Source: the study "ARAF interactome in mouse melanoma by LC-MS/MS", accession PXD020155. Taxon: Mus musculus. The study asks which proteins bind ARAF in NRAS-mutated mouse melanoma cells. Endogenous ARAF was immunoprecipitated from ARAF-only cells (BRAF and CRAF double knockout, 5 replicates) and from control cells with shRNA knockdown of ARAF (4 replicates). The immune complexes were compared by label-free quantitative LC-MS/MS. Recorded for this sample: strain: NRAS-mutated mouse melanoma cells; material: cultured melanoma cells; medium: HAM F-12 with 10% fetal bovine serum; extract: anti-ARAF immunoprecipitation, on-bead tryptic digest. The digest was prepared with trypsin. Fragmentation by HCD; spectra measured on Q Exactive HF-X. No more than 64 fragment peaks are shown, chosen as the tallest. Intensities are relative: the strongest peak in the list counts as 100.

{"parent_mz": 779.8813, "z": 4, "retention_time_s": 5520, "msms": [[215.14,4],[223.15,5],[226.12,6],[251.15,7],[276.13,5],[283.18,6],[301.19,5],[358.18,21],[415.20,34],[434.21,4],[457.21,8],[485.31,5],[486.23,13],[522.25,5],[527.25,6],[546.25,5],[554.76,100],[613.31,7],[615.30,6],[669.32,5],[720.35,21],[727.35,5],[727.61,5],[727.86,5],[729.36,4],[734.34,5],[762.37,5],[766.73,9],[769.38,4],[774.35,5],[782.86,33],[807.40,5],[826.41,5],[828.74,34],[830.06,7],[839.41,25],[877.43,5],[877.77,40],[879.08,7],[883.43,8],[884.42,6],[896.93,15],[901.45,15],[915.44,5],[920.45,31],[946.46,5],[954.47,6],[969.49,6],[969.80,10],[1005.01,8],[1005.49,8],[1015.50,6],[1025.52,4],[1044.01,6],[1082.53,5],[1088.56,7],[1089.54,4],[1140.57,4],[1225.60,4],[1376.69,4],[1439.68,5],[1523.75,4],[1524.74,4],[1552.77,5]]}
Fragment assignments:
y4	434.21
y9^2	554.76
y12^2	734.34
y13^2	782.86
y13^3	522.25
y14^2	839.41
y15^2	896.93
y16^2	946.46
y19^3	766.73
y21^3	828.74
y22^3	877.77
y23^3	901.45
y24^3	920.45
y25^3	969.49
b3	358.18
b4	415.20
b5	486.23
b10	1088.56
b11	1225.60
b11^2	613.31
b13	1439.68
b13^2	720.35
b14	1552.77
b18^2	1005.01
y9-17^2	546.25
y13-17^2	774.35
y19-18^2	1140.57
b6-18	615.30
b9-17	915.44
internal-FGA	276.13
internal-DIPM	457.21
Shortlist:
* [-17.0265]-QVFGAFGEIRHVDIPMLDPYREEMAGR, 0.99
Mods: cyclisation to pyroglutamate on the N-terminus
Calculated mass: 3115.5008 Da
Explained intensity: 73%
Cleavages seen: 14 of 26
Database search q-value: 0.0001
Protein match: A-kinase anchoring protein 17A (Akap17a, A0AAA9WW07)
Protein's organism: Mus musculus
Neutral mass: 3115.496 Da